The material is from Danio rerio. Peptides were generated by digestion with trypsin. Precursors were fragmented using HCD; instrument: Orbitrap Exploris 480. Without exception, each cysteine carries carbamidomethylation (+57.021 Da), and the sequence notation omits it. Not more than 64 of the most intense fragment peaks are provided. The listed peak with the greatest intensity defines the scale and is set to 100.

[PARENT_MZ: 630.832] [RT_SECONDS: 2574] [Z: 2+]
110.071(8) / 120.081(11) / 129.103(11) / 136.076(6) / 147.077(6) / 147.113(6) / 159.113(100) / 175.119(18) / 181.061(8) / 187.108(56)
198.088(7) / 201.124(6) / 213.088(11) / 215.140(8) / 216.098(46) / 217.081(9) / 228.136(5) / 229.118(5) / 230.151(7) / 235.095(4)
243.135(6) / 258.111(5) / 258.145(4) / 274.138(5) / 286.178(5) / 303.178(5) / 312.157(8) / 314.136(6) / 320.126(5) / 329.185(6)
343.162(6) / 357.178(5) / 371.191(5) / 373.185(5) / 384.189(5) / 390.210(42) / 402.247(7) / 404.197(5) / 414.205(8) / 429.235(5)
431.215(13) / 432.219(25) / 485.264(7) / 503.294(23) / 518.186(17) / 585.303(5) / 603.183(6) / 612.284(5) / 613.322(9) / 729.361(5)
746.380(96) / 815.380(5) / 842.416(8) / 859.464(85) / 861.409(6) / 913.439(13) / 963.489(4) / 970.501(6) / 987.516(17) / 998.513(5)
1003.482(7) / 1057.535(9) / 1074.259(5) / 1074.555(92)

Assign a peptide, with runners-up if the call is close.
SVSQLDQISQR
Assignment confidence: secure

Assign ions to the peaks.
159.113: a2, 175.119: y1, 187.108: b2, 198.088: int. SQ-H2O, 201.124: int. IS, 216.098: int. SQ, 229.118: int. LD, 274.138: b3, 303.178: y2, 329.185: int. SQL, 357.178: int. QLD, 373.185: y3-NH3, 384.189: b4-H2O, 390.210: y3, 485.264: y8-H2O++, 503.294: y4, 729.361: y6-NH3, 746.380: y6, 859.464: y7, 970.501: y8-NH3, 987.516: y8, 1057.535: y9-NH3, 1074.555: y9

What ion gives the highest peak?
Ion: a2. m/z: 159.113. Corresponds to the first 2 residues (SV), charge 1+, minus CO.

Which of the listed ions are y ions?
y1, y2, y3, y4, y6, y7, y8 and y9.